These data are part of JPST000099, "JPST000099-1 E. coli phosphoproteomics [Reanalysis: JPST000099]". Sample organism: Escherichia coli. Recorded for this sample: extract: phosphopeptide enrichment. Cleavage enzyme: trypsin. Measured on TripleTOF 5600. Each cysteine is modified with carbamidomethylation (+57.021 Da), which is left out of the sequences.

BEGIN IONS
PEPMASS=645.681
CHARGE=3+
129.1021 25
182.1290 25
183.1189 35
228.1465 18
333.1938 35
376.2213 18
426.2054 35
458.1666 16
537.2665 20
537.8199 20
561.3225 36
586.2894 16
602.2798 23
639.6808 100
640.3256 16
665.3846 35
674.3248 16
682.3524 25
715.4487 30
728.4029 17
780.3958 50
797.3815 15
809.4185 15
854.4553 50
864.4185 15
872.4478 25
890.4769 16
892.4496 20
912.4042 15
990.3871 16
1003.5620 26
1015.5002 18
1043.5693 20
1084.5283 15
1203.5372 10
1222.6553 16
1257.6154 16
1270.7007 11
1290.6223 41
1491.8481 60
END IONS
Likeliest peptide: QVTDLRSELLDSRFGAK
ID confidence: 90%
Other candidates: -
Formula: C83H139N25O28; Calculated monoisotopic mass: 1934.0221 Da; Cleavages seen: 5 of 16; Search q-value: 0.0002; Protein match: Glutamate decarboxylase beta (gadB, P69911); Protein positions: 5-21; Taxon: Escherichia coli; Order taken from the database: Q1-V2, T3-D4, L5-R6, S7-L10, S12-K17
Matched peaks: 639.68 is prec-H2O+++, 1491.85 is y13, 780.40 is y7, 854.46 is y15++, 561.32 is y5-NH3, 333.19 is y6++, 426.21 is b4-H2O, 665.38 is y6, 129.10 is y1-H2O, 1222.66 is y11, 1270.70 is b11